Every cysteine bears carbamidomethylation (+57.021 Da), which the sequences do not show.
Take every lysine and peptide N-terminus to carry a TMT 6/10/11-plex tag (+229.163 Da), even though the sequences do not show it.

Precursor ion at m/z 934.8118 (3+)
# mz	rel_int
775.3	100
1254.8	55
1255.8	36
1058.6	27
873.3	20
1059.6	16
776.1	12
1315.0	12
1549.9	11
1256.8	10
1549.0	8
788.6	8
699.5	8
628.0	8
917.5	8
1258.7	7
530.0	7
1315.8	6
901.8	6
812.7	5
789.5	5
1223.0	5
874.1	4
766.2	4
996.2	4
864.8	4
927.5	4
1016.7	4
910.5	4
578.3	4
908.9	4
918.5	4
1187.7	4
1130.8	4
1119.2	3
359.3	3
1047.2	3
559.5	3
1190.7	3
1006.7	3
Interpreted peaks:
559.5 → y5
699.5 → b5
775.3 → y14^2
788.6 → y7
789.5 → y7 isotope
812.7 → b6
873.3 → y16^2
901.8 → y8
927.5 → b7
996.2 → y18^2
1016.7 → y9
1058.6 → b8
1059.6 → b8 isotope
1130.8 → y10
1254.8 → b10
1255.8 → b10 isotope
1315.0 → b23^2
1549.0 → y14
Ranking:
1) ESGPVLDMPVPSSFNDITQEAALR: probable, 90%
Modified residues: only the fixed ones | Calculated mass: 2801.4108 Da | From protein: Beta-glucuronidase (Gusb, P12265) | Residues: 70-93 | Organism: Mus musculus

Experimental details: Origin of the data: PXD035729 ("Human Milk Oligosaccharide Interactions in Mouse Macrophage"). The sample was obtained from Mus musculus. Sample details: strain: RAW 264.7; material: macrophage cells; extract: streptavidin enrichment of probe-crosslinked proteins. Digestion protease: trypsin. These are CID spectra. The fragment scans are low resolution (about ±0.5 m/z).